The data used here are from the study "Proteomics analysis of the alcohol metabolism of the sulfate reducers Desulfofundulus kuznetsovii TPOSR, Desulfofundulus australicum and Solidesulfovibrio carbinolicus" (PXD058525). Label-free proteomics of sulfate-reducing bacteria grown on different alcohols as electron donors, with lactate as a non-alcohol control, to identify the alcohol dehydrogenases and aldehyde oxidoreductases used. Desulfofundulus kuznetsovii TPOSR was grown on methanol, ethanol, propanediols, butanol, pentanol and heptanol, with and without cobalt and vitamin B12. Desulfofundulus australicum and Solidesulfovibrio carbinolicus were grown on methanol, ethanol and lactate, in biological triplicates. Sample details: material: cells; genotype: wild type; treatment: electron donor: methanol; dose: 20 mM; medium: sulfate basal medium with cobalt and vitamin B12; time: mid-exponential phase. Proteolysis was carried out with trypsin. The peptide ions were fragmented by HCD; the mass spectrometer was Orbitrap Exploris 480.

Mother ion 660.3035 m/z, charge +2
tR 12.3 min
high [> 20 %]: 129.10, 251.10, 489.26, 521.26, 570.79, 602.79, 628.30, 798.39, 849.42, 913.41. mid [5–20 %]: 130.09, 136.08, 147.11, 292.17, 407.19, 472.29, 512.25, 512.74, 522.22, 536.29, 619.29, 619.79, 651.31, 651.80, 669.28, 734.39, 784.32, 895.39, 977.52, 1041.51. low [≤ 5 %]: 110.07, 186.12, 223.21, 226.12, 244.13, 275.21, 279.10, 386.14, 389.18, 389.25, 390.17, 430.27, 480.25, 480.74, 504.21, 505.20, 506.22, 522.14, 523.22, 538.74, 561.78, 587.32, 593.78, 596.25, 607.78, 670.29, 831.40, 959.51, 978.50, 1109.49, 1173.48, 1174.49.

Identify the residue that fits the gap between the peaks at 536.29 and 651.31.
It works out to 115.02, which fits aspartate (D) (residue mass 115.03).

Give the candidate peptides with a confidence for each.
1) DYKDFDM[Oxidation]GGKK, confident, 99%

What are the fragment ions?
y1-H2O 129.10; y8 913.41; parent-CH4SO++ 628.30; y10++ 602.79; y9++ 521.26; a2 251.10; y8-CH4SO 849.42; y7 798.39; y10-CH4SO++ 570.79; y9-CH4SO++ 489.26; y6 651.31; y5 536.29; parent-NH3++ 651.80; y9 1041.51; y1 147.11; b4 522.22; b6 784.32; YK internal 292.17; y8-H2O 895.39; y1-NH3 130.09; b5 669.28; y9-NH3++ 512.74; y9-H2O++ 512.25; Imm-Y 136.08; b3 407.19; y10-H2O++ 593.78; b3-H2O 389.18; GK internal 186.12; y4 389.25; KD internal 244.13; b4-H2O 504.21; b10-CH4SO 1109.49; y6-CH4SO 587.32; b2 279.10; b10 M+1 1174.49; b10 1173.48; y2 275.21

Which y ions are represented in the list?
y1, y2, y4, y5, y6, y7, y8, y9 and y10.

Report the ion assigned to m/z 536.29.
The ion y5 gives the peak at m/z 536.29; it corresponds to the last 5 residues (MGGKK), charge 1+.